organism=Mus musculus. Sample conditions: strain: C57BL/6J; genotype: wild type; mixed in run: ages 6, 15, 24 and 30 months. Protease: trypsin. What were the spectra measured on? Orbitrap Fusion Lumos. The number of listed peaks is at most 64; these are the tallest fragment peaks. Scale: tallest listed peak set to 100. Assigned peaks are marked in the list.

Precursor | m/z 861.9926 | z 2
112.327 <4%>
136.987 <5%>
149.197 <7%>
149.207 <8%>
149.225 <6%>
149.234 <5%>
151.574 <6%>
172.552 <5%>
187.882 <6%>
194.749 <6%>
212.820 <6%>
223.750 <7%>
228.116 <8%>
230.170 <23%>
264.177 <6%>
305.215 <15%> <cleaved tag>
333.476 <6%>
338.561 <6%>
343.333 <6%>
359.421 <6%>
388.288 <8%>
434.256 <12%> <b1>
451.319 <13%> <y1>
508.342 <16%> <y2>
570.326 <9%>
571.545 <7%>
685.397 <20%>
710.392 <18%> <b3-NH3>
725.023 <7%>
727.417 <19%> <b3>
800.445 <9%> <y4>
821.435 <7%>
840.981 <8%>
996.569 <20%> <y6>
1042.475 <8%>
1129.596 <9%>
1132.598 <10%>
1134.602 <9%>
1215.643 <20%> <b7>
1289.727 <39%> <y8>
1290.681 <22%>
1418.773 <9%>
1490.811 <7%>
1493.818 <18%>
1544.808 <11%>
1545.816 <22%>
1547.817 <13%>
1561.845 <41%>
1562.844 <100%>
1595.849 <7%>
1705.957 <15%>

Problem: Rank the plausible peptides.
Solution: (tmtpro)-EHRPVYEGK(tmtpro) - confident